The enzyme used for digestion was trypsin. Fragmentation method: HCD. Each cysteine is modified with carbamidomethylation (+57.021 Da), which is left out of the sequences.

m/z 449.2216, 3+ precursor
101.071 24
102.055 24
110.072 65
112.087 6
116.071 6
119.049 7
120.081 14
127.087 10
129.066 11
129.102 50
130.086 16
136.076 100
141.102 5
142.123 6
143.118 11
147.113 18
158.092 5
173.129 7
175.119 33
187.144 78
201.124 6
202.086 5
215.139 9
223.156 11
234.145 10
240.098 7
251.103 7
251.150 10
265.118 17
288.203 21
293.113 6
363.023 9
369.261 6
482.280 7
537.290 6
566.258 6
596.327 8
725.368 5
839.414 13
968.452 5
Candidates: {"TLYENENGHIR": "near certain"}
Modifications: none
Calculated monoisotopic mass: 1344.6422 Da
Mass error: +0.6 ppm
Share of listed intensity explained: 64%
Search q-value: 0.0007
Stretches of unproven order: T1-L2, G8-H9
Explained peaks: imm. Y (136.08); a2 (187.14); imm. H (110.07); y1 (175.12); imm. E (102.06); y2 (288.20); int(YE-CO) (265.12); y7 (839.41); int(HI-CO) (223.16); int(HI) (251.15); b2 (215.14); y5 (596.33); y4 (482.28); imm. R-NH3 (112.09); y9++ (566.26); int(YE) (293.11); y6 (725.37); y1-NH3 (158.09); y8 (968.45)